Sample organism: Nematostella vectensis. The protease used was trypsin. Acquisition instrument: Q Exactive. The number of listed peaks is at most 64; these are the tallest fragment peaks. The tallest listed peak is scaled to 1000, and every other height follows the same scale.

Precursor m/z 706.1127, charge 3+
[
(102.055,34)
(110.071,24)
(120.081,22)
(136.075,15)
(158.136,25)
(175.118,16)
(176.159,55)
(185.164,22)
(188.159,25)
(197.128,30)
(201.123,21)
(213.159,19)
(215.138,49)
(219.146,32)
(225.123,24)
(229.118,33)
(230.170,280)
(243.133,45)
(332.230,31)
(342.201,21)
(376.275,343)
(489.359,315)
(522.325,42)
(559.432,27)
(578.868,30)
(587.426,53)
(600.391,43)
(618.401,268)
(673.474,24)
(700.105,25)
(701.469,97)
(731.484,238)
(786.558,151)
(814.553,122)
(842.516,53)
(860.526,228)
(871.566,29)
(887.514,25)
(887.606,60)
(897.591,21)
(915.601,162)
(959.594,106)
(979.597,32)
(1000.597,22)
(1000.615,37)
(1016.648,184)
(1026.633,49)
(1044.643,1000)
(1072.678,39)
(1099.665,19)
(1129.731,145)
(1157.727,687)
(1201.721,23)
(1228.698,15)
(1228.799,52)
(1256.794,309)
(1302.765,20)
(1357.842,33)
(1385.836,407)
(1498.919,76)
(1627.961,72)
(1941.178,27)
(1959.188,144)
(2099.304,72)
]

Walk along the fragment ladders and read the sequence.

Precursor record: m/z 706.1127 | charge 3+ | neutral mass 2115.316 Da.

y series, read from the C-terminus, starting from water plus a proton (19.018):
y1 376.275: +357.257 = K(+229.16)
y2 489.359: +113.084 = L/I
y3 618.401: +129.042 = E
y4 731.484: +113.083 = L/I
y5 860.526: +129.042 = E
y6 959.594: +99.068 = V
y7 1072.678: +113.084 = L/I
y8 1201.721: +129.043 = E
y9 1302.765: +101.044 = T
Last y -> MH+ (whole peptide): 813.56 = a gap, not read here

b series | from N-terminus | start H+ (1.007):
b1 587.426: +586.419 = K(+229.16) with the terminal +229.16
b2 701.469: +114.043 = N
b3 814.553: +113.084 = L/I
b4 915.601: +101.048 = T
b5 1044.643: +129.042 = E
b6 1157.727: +113.084 = L/I
b7 1256.794: +99.067 = V
b8 1385.836: +129.042 = E
b9 1498.919: +113.083 = L/I
b10 1627.961: +129.042 = E
Whole peptide (MH+, less water) minus the last b ion: 470.35 = a gap that fits K(+229.16) + L/I (order open)

The peptide assignment is (tmt)-K(tmt)NLTELVELELK(tmt), for which the calculated mass is 2115.312 Da. Caveat: nothing in these steps tells L from I.

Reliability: 99%
Peak labels: 376.275 = y1 +K(tmt) | 489.359 = y2 +L | 618.401 = y3 +E | 731.484 = y4 +L | 860.526 = y5 +E | 959.594 = y6 +V | 1072.678 = y7 +L | 1201.721 = y8 +E | 1302.765 = y9 +T | 587.426 = b1 +(tmt)-K(tmt) | 701.469 = b2 +N | 814.553 = b3 +L | 915.601 = b4 +T | 1044.643 = b5 +E | 1157.727 = b6 +L | 1256.794 = b7 +V | 1385.836 = b8 +E | 1498.919 = b9 +L | 1627.961 = b10 +E | 600.391 = y3-H2O | 842.516 = y5-H2O | 897.591 = b4-H2O | 1026.633 = b5-H2O | 559.432 = a1 | 673.474 = a2 | 786.558 = a3 | 887.606 = a4 | 1016.648 = a5 | 1129.731 = a6 | 1228.799 = a7 | 1357.842 = a8 | 700.105 = precursor-H2O+++ | 185.164 = int(LV-CO) | 197.128 = int(LT-H2O) | 201.123 = int(VE-CO) | 213.159 = int(LV) | 215.138 = int(LT) | 225.123 = int(EL-H2O) | 229.118 = int(VE) | 243.133 = int(EL) | 342.201 = int(ELV) | 102.055 = immonium E | 230.170 = cleaved tag